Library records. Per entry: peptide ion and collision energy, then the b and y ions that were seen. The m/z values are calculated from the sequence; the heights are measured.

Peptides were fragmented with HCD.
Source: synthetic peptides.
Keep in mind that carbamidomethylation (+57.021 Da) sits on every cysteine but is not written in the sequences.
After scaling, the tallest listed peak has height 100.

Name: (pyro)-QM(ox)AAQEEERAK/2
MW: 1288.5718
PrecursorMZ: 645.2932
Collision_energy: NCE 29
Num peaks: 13
147.113 9 y1
259.075 30 b2
330.112 100 b3
374.251 13 y3
401.149 27 b4
445.222 10 y7++
480.741 29 y8++
503.294 13 y4
516.259 32 y9++
632.336 15 y5
761.379 56 y6
889.437 43 y7
960.474 11 y8

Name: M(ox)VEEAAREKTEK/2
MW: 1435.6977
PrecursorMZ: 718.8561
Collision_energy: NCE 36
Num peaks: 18
147.113 43 y1
247.111 46 b2
276.155 35 y2
376.154 31 b3
377.203 52 y3
466.762 6 y8++
505.298 8 y4
531.283 18 y9++
595.804 31 y10++
645.338 7 y11++
790.442 17 y6
861.479 32 y7
932.516 50 y8
1060.509 10 b9
1061.559 69 y9
1161.557 10 b10
1190.601 100 y10
1289.670 6 y11

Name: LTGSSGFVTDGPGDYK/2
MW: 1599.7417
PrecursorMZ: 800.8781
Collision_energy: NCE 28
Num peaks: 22
147.113 6 y1
215.139 35 b2
310.176 28 y2
359.193 9 b4
425.203 2 y3
446.225 3 b5
579.277 19 y5
636.299 84 y6
650.314 6 b7
693.812 3 y14++
744.336 12 y15++
749.383 7 b8
751.326 33 y7
852.373 100 y8
951.442 78 y9
965.457 5 b10
1098.510 29 y10
1155.532 56 y11
1242.564 43 y12
1329.596 12 y13
1386.617 56 y14
1487.665 7 y15

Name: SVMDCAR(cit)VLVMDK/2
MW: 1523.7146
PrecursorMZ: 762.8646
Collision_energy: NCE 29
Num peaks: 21
147.113 20 y1
187.108 100 b2
262.140 44 y2
318.148 11 b3
393.180 89 y3
433.175 16 b4
492.249 69 y4
546.781 14 y9++
593.206 3 b5
605.333 67 y5
664.243 7 b6
669.814 18 y11++
704.401 70 y6
821.328 2 b7
861.486 28 y7
920.396 2 b8
932.523 35 y8
1033.480 3 b9
1092.554 40 y9
1207.581 61 y10
1338.621 38 y11

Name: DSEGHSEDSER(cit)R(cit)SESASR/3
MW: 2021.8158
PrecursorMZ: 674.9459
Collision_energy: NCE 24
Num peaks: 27
175.119 4 y1
203.066 2 b2
262.151 10 y2
318.651 6 y6++
332.109 3 b3
333.188 12 y3
397.194 13 y7++
420.220 35 y4
472.665 3 b9++
475.736 13 y8++
526.189 3 b5
537.186 14 b10++
540.257 2 y9++
549.263 31 y5
583.773 2 y10++
615.729 23 b11++
636.295 100 y6
694.271 9 b12++
737.787 3 b13++
742.264 4 b7
793.380 24 y7
802.309 2 b14++
857.291 8 b8
944.323 8 b9
950.465 2 y8
1073.365 25 b10
1230.451 5 b11

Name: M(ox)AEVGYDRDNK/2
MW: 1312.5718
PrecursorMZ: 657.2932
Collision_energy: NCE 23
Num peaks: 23
147.113 10 y1
219.080 69 b2
261.156 93 y2
348.122 65 b3
376.183 2 y3
447.191 35 b4
483.736 3 y8++
504.212 7 b5
532.284 30 y4
548.257 26 y9++
583.775 6 y10++
584.240 3 b10++
647.311 16 y5
667.276 2 b6
782.303 14 b7
810.374 14 y6
867.396 100 y7
938.404 3 b8
966.464 62 y8
1053.431 81 b9
1095.506 30 y9
1166.544 5 y10
1167.474 11 b10

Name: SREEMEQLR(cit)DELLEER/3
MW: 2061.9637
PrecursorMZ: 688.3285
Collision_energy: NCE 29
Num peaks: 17
175.119 7 y1
304.162 17 y2
381.658 14 b6++
433.204 31 y3
445.687 16 b7++
502.226 25 b4
546.288 47 y4
587.309 3 y9++
633.266 28 b5
659.372 33 y5
762.309 35 b6
788.415 24 y6
890.367 85 b7
903.442 100 y7
1003.451 36 b8
1060.527 10 y8
1173.611 3 y9

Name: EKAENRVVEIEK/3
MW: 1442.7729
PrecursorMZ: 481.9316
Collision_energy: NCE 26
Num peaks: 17
147.113 13 y1
258.145 4 b2
276.155 4 y2
329.182 1 b3
389.239 4 y3
436.764 1 y7++
458.225 1 b4
493.785 22 y8++
518.282 3 y4
528.278 4 b9++
558.306 14 y9++
584.820 5 b10++
593.825 100 y10++
617.350 4 y5
649.341 6 b11++
657.872 6 y11++
716.419 2 y6

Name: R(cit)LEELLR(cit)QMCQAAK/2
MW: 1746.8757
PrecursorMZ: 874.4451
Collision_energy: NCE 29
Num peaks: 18
147.113 19 y1
218.150 23 y2
271.176 24 b2
289.187 25 y3
400.219 27 b3
417.246 14 y4
529.262 8 b4
577.276 48 y5
642.346 5 b5
708.317 53 y6
755.430 5 b6
836.375 100 y7
993.460 47 y8
1106.545 46 y9
1219.629 22 y10
1331.645 6 b10
1348.671 14 y11
1477.714 6 y12

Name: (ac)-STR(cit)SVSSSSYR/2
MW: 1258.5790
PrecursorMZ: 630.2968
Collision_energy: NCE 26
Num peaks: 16
175.119 4 y1
231.098 2 b2
338.182 3 y2
388.183 6 b3
425.214 9 y3
475.215 6 b4
512.246 16 y4
515.252 6 y9++
565.775 12 y10++
574.283 2 b5
599.278 29 y5
661.315 2 b6
686.310 100 y6
785.379 39 y7
872.411 92 y8
1029.496 3 y9

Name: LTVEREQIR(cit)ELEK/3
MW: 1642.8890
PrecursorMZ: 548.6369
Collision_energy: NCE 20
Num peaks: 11
215.139 27 b2
428.730 2 b7++
485.272 2 b8++
518.282 1 y4
601.330 3 y9++
665.852 16 y10++
675.367 3 y5
715.386 100 y11++
765.910 37 y12++
788.451 1 y6
856.452 1 b7

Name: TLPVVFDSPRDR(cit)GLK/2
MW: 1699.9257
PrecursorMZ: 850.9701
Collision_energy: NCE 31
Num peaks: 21
147.113 5 y1
215.139 11 b2
260.197 3 y2
312.192 7 b3
317.218 19 y3
411.260 7 b4
465.262 1 y8++
474.303 6 y4
510.329 4 b5
596.309 3 y10++
645.844 10 y11++
695.378 2 y12++
743.904 100 y13++
800.446 2 y14++
929.516 12 y8
1044.543 8 y9
1191.612 15 y10
1227.637 5 b11
1290.680 9 y11
1389.749 2 y12
1486.801 6 y13

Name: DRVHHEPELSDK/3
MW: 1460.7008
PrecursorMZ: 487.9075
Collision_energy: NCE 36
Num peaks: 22
147.113 17 y1
254.635 2 b4++
262.140 12 y2
272.135 9 b2
323.164 27 b5++
344.679 8 y6++
349.172 23 y3
371.204 4 b3
387.686 30 b6++
436.212 8 b7++
462.256 20 y4
477.730 5 y8++
500.733 15 b8++
508.263 100 b4
557.275 3 b9++
591.298 7 y5
645.322 18 b5
658.305 2 b11++
688.351 36 y6
774.364 17 b6
817.394 3 y7
1000.460 2 b8

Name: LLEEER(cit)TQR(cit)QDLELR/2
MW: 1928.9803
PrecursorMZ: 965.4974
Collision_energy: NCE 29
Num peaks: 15
175.119 32 y1
227.175 63 b2
288.203 46 y2
356.218 15 b3
417.246 66 y3
485.261 13 b4
530.330 49 y4
614.303 34 b5
645.357 48 y5
773.415 100 y6
872.436 11 b7
930.500 32 y7
1058.559 38 y8
1159.607 80 y9
1316.692 13 y10